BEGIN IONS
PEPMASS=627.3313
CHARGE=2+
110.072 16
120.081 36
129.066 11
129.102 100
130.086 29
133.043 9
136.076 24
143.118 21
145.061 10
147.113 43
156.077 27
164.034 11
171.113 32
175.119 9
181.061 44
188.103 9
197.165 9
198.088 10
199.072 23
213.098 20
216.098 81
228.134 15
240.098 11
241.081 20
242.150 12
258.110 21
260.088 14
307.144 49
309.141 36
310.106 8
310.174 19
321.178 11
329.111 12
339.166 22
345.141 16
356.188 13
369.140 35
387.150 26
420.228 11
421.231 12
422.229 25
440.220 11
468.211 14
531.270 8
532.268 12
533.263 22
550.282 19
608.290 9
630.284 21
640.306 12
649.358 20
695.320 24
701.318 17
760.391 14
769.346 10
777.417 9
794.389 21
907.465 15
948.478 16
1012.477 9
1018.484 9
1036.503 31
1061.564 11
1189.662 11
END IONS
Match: KLELQM(ox)NAYK
Reliability: 90%
Mods: oxidation on M6
Chemical formula: C55H92N14O17S
Calculated monoisotopic mass: 1252.6486 Da
Mass error: -0.4 ppm
Cleavages seen: 3 of 9
Measured neutral mass: 1252.648 Da
Order not shown by the fragments: K1-L2, E3-A8
Marked peaks: y1-H2O (129.102), y1-NH3 (130.086), Y immonium (136.076), y1 (147.113), y2 (310.174), y8-CH4SO (948.478), y8 (1012.477), y9-CH4SO (1061.564)

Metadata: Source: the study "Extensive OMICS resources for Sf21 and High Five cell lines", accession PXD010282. The study covers Spodoptera frugiperda and Trichoplusia ni. Recorded for this sample: strain: Sf21; material: cells; extract: tryptic peptides, high pH reversed-phase prefractionated; method: MaxQuant Andromeda peak list, HCD FTMS. The proteins were cleaved with trypsin. The software merged each recognised isotope cluster into one peak at charge 1.